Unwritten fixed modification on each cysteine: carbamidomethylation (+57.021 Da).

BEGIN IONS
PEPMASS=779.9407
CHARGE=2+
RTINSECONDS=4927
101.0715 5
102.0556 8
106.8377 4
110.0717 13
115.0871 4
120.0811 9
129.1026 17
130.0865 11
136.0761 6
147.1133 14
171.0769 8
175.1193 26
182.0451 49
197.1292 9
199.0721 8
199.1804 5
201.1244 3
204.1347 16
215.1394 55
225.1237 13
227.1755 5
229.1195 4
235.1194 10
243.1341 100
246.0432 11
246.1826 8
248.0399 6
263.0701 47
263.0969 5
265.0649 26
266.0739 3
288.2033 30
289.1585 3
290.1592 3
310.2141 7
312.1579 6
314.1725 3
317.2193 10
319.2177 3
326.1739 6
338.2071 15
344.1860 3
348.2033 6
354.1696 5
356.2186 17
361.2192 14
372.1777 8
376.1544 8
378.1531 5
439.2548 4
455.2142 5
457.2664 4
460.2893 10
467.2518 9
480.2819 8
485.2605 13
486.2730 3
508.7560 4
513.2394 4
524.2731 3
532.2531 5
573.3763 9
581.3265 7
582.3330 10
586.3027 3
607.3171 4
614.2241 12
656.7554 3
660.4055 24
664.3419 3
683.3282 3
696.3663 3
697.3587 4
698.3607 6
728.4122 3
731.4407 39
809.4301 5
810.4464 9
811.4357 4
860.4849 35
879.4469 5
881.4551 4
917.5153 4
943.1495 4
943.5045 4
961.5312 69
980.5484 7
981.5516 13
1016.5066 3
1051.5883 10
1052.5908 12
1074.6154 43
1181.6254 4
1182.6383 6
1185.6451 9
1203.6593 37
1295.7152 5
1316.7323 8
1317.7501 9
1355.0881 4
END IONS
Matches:
- ELIELTEASLVSVR: secure
Chemical formula: C68H119N17O24
Bonds covered: 11 of 13
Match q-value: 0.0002
Taxon: Homo sapiens
Observed mass: 1557.867 Da
Stretches of unproven order: E1-L2, S12-V13
Fragment ions: 102.0556 is a1, 175.1193 is y1, 199.1804 is internal-LI-CO, 201.1244 is internal-SL, 215.1394 is a2, 225.1237 is b2-H2O, 227.1755 is internal-LI, 243.1341 is b2, 338.2071 is b3-H2O, 356.2186 is b3, 361.2192 is y3, 457.2664 is a4, 460.2893 is y4, 467.2518 is b4-H2O, 485.2605 is b4, 573.3763 is y5, 660.4055 is y6, 731.4407 is y7, 860.4849 is y8, 881.4551 is b8-H2O, 961.5312 is y9, 1074.6154 is y10, 1185.6451 is y11-H2O, 1203.6593 is y11, 1316.7323 is y12

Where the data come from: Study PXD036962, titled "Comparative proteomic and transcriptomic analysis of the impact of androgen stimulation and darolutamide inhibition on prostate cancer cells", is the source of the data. Organism(s): Homo sapiens. Conditions of this sample: strain: VCaP; material: prostate cancer cell line. Enzyme: trypsin. The spectra come from Q Exactive Plus, and fragmentation was by HCD.